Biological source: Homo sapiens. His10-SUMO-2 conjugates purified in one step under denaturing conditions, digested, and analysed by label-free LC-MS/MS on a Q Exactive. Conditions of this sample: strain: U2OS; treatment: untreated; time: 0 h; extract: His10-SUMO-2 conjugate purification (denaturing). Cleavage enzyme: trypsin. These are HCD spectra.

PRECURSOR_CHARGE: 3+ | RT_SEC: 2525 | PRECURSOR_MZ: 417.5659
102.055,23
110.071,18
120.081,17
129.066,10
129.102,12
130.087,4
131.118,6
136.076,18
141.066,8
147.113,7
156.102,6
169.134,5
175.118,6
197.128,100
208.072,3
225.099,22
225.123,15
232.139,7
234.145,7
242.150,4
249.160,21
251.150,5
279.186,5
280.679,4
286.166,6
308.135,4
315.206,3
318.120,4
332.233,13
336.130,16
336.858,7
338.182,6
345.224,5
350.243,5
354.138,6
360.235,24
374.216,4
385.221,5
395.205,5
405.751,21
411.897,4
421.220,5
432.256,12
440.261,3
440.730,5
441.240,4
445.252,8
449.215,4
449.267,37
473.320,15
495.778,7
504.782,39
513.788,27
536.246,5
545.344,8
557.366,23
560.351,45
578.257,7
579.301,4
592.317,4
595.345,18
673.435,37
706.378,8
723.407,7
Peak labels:
147.113	y1+ +K
360.235	y3+ +GR
473.320	y4+ +L
560.351	y5+ +S
280.679	y5++
673.435	y6+ +L
405.751	y7++ +H
449.267	y8++ +S
513.788	y9++ +E
225.123	b2+ +[Gln->pyro-Glu]-QL
578.257	b5+ +ESH
129.102	y1-H2O+
130.087	y1-NH3+
440.261	y8-H2O++
504.782	y9-H2O++
197.128	a2+
225.099	SH internal
251.150	HL internal
336.130	ESH-H2O internal
338.182	SHL internal
354.138	ESH internal
102.055	imm(E)
110.071	imm(H)
Peptide call: [Gln->pyro-Glu]-QLESHLSLGRK
Estimated probability: 99%
Elemental formula: C54H91N17O17
Calculated mass: 1249.6779 Da
From protein: Peroxisomal membrane protein 11B (PEX11B, O96011)
Protein positions: 47-57
Protein's organism: Homo sapiens
Observed mass: 1249.676 Da